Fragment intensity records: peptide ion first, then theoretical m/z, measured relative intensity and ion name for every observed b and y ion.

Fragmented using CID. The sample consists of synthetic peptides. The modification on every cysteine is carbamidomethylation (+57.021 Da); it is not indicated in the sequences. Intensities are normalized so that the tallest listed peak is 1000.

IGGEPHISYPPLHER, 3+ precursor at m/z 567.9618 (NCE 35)
(171.113, 10) "b2+" / (304.162, 10) "y2+" /
(326.182, 20) "y5++" / (352.690, 10) "b7++" /
(357.177, 50) "b4+" / (374.709, 340) "y6++" /
(396.206, 10) "b8++" / (441.220, 50) "y3+" /
(456.240, 20) "y7++" / (477.738, 20) "b9++" /
(499.756, 20) "y8++" / (526.264, 30) "b10++" /
(554.305, 30) "y4+" / (556.298, 60) "y9++" /
(574.790, 20) "b11++" / (591.289, 40) "b6+" /
(624.828, 20) "y10++" / (651.357, 200) "y5+" /
(673.354, 490) "y11++" / (699.862, 10) "b13++" /
(704.373, 20) "b7+" / (748.410, 160) "y6+" /
(764.383, 20) "b14++" / (766.386, 350) "y13++" /
(791.405, 20) "b8+" / (794.897, 1000) "y14++" /
(911.473, 20) "y7+" / (954.468, 140) "b9+" /
(998.505, 50) "y8+" / (1111.589, 20) "y9+"

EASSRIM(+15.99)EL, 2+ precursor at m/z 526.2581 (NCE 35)
(201.087, 113) "b2+" / (261.145, 521) "y2+" /
(288.119, 56) "b3+" / (339.186, 239) "y5++" /
(375.151, 28) "b4+" / (382.702, 42) "y6++" /
(396.189, 70) "b7++" / (408.180, 690) "y3+" /
(426.218, 479) "y7++" / (460.711, 1000) "b8++" /
(461.737, 944) "y8++" / (644.336, 197) "b6+" /
(677.365, 197) "y5+" / (764.397, 141) "y6+" /
(791.372, 310) "b7+" / (851.429, 268) "y7+" /
(920.414, 211) "b8+" / (922.466, 14) "y8+"

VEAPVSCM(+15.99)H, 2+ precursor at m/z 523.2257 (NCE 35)
(229.118, 584) "b2+" / (300.155, 416) "b3+" /
(303.112, 11) "y2+" / (373.652, 326) "y6++" /
(397.208, 22) "b4+" / (409.170, 1000) "y7++" /
(463.143, 56) "y3+" / (473.691, 45) "y8++" /
(496.277, 112) "b5+" / (550.175, 202) "y4+" /
(583.309, 34) "b6+" / (649.243, 56) "y5+" /
(746.296, 1000) "y6+" / (817.333, 584) "y7+"

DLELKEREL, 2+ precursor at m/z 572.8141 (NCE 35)
(229.118, 260) "b2+" / (337.695, 40) "y5++" /
(358.161, 360) "b3+" / (394.237, 240) "y6++" /
(417.246, 190) "y3+" / (442.745, 120) "b7++" /
(458.759, 190) "y7++" / (471.245, 100) "b4+" /
(507.267, 1000) "b8++" / (515.301, 890) "y8++" /
(546.288, 590) "y4+" / (674.383, 710) "y5+" /
(728.383, 70) "b6+" / (787.467, 670) "y6+" /
(884.484, 60) "b7+" / (916.510, 210) "y7+" /
(1013.526, 30) "b8+"

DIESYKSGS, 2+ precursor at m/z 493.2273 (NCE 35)
(229.118, 380) "b2+" / (250.103, 30) "y3+" /
(271.134, 10) "y5++" / (314.650, 10) "y6++" /
(358.161, 220) "b3+" / (368.679, 30) "b6++" /
(378.198, 130) "y4+" / (379.172, 140) "y7++" /
(412.195, 110) "b7++" / (435.714, 70) "y8++" /
(440.706, 90) "b8++" / (445.193, 160) "b4+" /
(541.262, 190) "y5+" / (608.256, 350) "b5+" /
(628.294, 490) "y6+" / (736.351, 30) "b6+" /
(757.336, 1000) "y7+" / (823.383, 30) "b7+" /
(880.405, 40) "b8+"

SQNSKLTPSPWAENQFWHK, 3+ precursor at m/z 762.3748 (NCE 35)
(216.098, 20) "b2+" / (235.629, 10) "y3++" /
(284.172, 190) "y2+" / (329.680, 10) "b6++" /
(330.141, 60) "b3+" / (373.193, 20) "y5++" /
(380.203, 20) "b7++" / (417.173, 70) "b4+" /
(430.214, 110) "y6++" / (470.251, 100) "y3+" /
(472.246, 30) "b9++" / (494.735, 60) "y7++" /
(530.254, 160) "y8++" / (545.268, 100) "b5+" /
(613.812, 150) "b11++" / (617.319, 290) "y4+" /
(623.294, 120) "y9++" / (649.330, 180) "b12++" /
(658.352, 190) "b6+" / (671.820, 1000) "y10++" /
(713.852, 300) "b13++" / (715.336, 140) "y11++" /
(745.378, 760) "y5+" / (770.873, 10) "b14++" /
(814.386, 290) "y13++" / (834.902, 130) "b15++" /
(859.421, 300) "y6+" / (870.928, 320) "y14++" /
(908.437, 160) "b16++" / (934.976, 230) "y15++" /
(943.484, 390) "b9+" / (978.492, 320) "y16++" /
(988.464, 420) "y7+" / (1001.476, 90) "b17++" /
(1035.513, 480) "y17++" / (1040.537, 30) "b10+" /
(1059.501, 390) "y8+" / (1070.006, 400) "b18++" /
(1099.542, 40) "y18++" / (1226.616, 80) "b11+" /
(1245.580, 110) "y9+" / (1297.654, 40) "b12+" /
(1342.633, 80) "y10+" / (1426.696, 20) "b13+" /
(1429.665, 10) "y11+" / (1526.718, 50) "y12+" /
(1627.765, 10) "y13+"

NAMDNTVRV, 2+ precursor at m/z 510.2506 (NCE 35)
(186.087, 320) "b2+" / (274.187, 360) "y2+" /
(317.128, 360) "b3+" / (352.190, 80) "y6++" /
(373.256, 240) "y3+" / (417.711, 280) "y7++" /
(432.155, 520) "b4+" / (451.711, 960) "b8++" /
(453.229, 480) "y8++" / (474.303, 320) "y4+" /
(546.198, 120) "b5+" / (588.346, 280) "y5+" /
(647.245, 160) "b6+" / (703.373, 840) "y6+" /
(746.314, 120) "b7+" / (834.414, 1000) "y7+"

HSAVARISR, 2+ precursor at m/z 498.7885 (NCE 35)
(175.119, 489) "y1+" / (225.098, 489) "b2+" /
(262.151, 89) "y2+" / (296.135, 156) "b3+" /
(351.224, 44) "y6++" / (368.217, 111) "b7++" /
(375.235, 244) "y3+" / (386.743, 311) "y7++" /
(395.204, 156) "b4+" / (411.733, 378) "b8++" /
(430.259, 578) "y8++" / (466.241, 1000) "b5+" /
(531.336, 89) "y4+" / (602.373, 200) "y5+" /
(622.342, 133) "b6+" / (701.442, 156) "y6+" /
(735.426, 178) "b7+" / (772.479, 311) "y7+" /
(822.458, 556) "b8+" / (859.511, 244) "y8+"

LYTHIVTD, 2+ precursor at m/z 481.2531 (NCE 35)
(235.092, 620) "y2+" / (277.155, 90) "b2+" /
(334.161, 30) "y3+" / (364.211, 40) "b6++" /
(414.734, 260) "b7++" / (424.711, 30) "y7++" /
(447.245, 30) "y4+" / (515.261, 30) "b4+" /
(584.304, 10) "y5+" / (628.345, 110) "b5+" /
(685.352, 320) "y6+" / (727.414, 1000) "b6+" /
(828.461, 300) "b7+" / (848.415, 40) "y7+"

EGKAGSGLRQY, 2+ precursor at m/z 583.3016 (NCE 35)
(315.166, 83) "b3+" / (386.203, 250) "b4+" /
(466.241, 417) "y3+" / (490.270, 667) "y9++" /
(492.765, 417) "b10++" / (518.780, 917) "y10++" /
(530.257, 83) "b6+" / (636.346, 333) "y5+" /
(723.378, 167) "y6+" / (780.400, 917) "y7+" /
(851.437, 1000) "y8+" / (856.464, 167) "b9+"